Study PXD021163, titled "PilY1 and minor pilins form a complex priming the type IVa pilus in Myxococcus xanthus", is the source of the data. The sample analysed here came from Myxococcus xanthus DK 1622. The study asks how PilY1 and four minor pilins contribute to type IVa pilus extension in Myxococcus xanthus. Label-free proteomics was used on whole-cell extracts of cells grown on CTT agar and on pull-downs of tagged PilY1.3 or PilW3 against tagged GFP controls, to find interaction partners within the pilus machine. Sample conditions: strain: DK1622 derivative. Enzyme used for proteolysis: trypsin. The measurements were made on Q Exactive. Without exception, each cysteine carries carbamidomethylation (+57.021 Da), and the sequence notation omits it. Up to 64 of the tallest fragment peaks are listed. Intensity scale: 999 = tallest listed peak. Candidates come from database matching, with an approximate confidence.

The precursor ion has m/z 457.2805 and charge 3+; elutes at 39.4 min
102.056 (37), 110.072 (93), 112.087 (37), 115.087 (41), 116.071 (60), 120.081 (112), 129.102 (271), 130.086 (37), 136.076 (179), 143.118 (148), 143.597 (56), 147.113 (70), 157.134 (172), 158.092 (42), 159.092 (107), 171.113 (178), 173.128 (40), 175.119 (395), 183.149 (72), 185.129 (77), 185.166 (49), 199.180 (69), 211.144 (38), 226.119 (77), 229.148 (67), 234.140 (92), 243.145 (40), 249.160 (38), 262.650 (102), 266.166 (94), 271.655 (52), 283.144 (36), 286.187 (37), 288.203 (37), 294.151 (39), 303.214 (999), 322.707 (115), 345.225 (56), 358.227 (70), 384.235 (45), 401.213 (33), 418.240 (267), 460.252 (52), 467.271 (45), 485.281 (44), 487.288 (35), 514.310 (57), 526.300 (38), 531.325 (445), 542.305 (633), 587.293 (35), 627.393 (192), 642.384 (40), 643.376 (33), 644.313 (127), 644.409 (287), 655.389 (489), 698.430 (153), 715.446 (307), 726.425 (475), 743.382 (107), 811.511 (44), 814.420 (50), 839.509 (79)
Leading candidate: RLNTGLAIIDKR - very strong, 99%
Molecular formula: C59H108N20O17
Precursor error: -0.3 ppm
Bond coverage: 9 of 11
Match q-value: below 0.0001
Species: Myxococcus xanthus
Fragment assignments:
112.09 immonium R-17
143.12 internal GL-28
143.60 y2-17(2+)
157.13 internal LA-28
158.09 y1-17
171.11 internal GL
175.12 y1
185.13 internal LA
234.14 b4-18(2+)
243.15 b4(2+)
262.65 b5-18(2+)
266.17 y4(2+)
271.66 b5(2+)
286.19 y2-17
303.21 y2
322.71 y5(2+)
358.23 y6(2+)
384.24 b3
401.21 y3-17
418.24 y3
467.27 b4-18
485.28 b4
514.31 a5
531.33 y4
542.31 b5
627.39 a6
644.41 y5
655.39 b6
698.43 a7
715.45 y6
726.43 b7
811.51 y7-17
839.51 b8